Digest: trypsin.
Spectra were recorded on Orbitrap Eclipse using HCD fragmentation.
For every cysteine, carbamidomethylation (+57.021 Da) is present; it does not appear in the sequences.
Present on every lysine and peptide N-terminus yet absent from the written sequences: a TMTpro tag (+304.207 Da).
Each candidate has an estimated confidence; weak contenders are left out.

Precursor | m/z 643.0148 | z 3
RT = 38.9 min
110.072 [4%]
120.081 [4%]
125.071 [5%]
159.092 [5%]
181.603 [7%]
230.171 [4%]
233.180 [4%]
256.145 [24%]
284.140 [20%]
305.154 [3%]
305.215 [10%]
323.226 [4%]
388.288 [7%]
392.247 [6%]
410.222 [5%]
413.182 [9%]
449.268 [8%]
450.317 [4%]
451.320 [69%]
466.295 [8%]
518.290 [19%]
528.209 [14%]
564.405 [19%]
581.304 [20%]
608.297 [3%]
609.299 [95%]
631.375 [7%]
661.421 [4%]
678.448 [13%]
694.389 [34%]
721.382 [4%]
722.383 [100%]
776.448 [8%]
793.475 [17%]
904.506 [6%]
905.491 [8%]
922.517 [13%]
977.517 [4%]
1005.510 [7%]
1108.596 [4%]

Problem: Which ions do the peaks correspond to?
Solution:
451.320,y1 +K
564.405,y2 +L
678.448,y3 +N
793.475,y4 +D
922.517,y5 +E
1108.596,y6 +W
392.247,b1 +S
449.268,b2 +G
609.299,b3 +C
722.383,b4 +L
1005.510,b6 +PW
661.421,y3-NH3
776.448,y4-NH3
904.506,y5-H2O
905.491,y5-NH3
581.304,a3
694.389,a4
977.517,a6
256.145,internal-PW-CO
284.140,internal-PW
413.182,internal-PWE
528.209,internal-PWED
159.092,imm(W)
305.215,intact tag

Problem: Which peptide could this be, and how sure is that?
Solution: SGCLPWEDNLK
How sure: firm, 99%
Other possibilities: none close

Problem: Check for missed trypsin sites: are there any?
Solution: No.